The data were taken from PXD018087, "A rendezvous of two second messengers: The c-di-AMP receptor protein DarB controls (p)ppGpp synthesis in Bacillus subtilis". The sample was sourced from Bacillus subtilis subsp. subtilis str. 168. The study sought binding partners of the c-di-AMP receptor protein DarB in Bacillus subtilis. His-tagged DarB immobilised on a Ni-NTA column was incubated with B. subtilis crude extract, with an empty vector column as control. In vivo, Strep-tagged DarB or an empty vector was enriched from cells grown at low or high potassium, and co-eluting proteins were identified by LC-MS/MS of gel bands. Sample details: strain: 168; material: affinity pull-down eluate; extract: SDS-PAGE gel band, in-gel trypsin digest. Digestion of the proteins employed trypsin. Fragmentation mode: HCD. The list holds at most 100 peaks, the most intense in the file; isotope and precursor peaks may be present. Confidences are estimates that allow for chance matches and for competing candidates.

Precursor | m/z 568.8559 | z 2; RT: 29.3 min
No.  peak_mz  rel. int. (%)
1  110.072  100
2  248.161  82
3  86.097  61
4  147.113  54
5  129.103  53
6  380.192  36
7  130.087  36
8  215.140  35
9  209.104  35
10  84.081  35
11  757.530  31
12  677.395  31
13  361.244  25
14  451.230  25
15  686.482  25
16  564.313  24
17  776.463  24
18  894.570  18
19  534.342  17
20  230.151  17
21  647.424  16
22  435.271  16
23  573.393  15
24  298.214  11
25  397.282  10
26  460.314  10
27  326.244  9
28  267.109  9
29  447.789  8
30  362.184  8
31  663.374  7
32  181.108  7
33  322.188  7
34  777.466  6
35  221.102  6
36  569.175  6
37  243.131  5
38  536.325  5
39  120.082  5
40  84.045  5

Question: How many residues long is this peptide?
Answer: 10 amino acid residues.

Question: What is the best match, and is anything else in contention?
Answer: LEHALLVLTK [very high]

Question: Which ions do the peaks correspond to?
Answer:
84.05 → immonium E-H2O
84.08 → immonium K-NH3
86.10 → immonium L/I
110.07 → immonium H
129.10 → y1-H2O
130.09 → y1-NH3
147.11 → y1
181.11 → int(HA-CO)
209.10 → int(HA)
215.14 → a2
230.15 → y2-H2O
243.13 → b2
248.16 → y2
267.11 → int(EH)
298.21 → int(ALL)
322.19 → int(HAL)
326.24 → int(LLV)
361.24 → y3
362.18 → b3-H2O
380.19 → b3
397.28 → int(ALLV)
435.27 → int(HALL)
447.79 → y8 2+
451.23 → b4
460.31 → y4
564.31 → b5
573.39 → y5
677.40 → b6
686.48 → y6
757.53 → y7
776.46 → b7
777.47 → b7 iso1
894.57 → y8

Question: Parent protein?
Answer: Cyclic di-AMP receptor B (darB, O31698), residues 33 to 42.

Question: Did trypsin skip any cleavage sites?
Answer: None present.

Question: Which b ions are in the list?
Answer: b2, b3, b4, b5, b6 and b7.

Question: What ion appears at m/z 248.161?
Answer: m/z 248.161 is y2: the last 2 residues (TK), charge 1+.